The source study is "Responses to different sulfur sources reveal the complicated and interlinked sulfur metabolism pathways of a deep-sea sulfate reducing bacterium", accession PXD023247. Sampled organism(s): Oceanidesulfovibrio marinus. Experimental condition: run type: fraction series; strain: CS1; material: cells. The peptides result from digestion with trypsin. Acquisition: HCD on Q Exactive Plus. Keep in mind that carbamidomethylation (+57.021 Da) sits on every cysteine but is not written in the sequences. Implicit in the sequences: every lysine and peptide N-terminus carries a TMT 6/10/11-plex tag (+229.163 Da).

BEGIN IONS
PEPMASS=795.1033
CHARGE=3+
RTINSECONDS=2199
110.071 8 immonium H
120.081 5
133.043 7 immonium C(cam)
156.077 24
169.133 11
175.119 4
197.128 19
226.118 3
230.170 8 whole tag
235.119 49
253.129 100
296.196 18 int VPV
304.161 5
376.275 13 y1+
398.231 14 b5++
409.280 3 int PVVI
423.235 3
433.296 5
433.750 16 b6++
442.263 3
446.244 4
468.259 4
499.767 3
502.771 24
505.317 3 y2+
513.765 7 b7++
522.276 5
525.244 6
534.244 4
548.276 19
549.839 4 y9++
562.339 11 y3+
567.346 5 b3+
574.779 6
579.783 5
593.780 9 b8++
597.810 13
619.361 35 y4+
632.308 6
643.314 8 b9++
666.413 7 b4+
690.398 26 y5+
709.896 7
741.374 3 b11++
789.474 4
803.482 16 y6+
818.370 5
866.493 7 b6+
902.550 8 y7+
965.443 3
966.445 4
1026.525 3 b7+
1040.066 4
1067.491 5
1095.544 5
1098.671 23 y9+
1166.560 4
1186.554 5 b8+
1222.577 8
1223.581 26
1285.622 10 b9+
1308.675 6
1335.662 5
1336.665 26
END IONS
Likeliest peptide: HTVVEACCVPVVIAGGEK
Estimated probability: 99%
Mods: only the fixed ones; Calculated mass: 2382.2805 Da; Protein's organism: Oceanidesulfovibrio marinus; Neutral mass: 2382.288 Da; Peptide ends: one end was not made by the enzyme